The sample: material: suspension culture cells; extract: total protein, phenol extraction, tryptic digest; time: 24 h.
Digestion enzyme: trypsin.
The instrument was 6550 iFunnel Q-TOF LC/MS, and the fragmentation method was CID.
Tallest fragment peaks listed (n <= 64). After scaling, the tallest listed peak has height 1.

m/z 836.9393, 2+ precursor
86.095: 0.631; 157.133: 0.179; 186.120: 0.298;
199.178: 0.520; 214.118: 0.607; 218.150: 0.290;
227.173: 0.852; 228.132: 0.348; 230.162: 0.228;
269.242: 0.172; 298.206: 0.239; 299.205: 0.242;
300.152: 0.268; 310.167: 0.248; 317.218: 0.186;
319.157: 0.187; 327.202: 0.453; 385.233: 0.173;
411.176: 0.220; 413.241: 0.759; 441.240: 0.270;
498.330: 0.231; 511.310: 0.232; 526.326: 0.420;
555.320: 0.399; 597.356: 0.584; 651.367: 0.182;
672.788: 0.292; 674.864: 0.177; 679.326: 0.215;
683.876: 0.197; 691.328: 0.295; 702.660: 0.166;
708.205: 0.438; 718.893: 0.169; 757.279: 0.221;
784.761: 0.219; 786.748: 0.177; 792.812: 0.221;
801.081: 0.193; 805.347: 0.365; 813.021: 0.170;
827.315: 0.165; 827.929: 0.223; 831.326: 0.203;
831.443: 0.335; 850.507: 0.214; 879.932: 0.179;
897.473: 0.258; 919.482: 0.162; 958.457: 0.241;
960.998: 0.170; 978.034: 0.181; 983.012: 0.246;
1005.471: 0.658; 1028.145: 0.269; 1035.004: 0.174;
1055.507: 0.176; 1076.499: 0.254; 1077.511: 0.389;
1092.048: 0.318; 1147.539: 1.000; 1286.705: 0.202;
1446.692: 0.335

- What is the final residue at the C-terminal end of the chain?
  Lysine (K).

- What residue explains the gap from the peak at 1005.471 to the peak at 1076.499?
  Here the gap is 71.028, a match for alanine (A) with its residue mass of 71.037.

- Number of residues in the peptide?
  Residues: 16.

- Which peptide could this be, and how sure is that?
  LLADIAASIDEEDVAK
Estimated probability: 99%

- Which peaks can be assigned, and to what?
    86.10 immonium L/I
  199.18 a2
  218.15 y2
  227.17 b2
  299.21 y3-H2O
  317.22 y3
  413.24 b4
  498.33 a5
  526.33 b5
  597.36 b6
  679.33 y13-H2O(2+)
  805.35 y7
  827.93 precursor-H2O(2+)
  850.51 b9-H2O
  1005.47 y9
  1076.50 y10
  1147.54 y11
  1446.69 y14

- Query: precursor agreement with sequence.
  The error is +4.4 ppm relative to the theoretical m/z of 836.9356.

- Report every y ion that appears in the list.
  y2, y3, y7, y9, y10, y11 and y14.

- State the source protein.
  Alpha-soluble NSF attachment protein (L484_012284, W9QCB6, Morus notabilis), residues 255 to 270.

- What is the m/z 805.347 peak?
  Peak m/z 805.347 -> y7: the last 7 residues (DEEDVAK), charge 1+.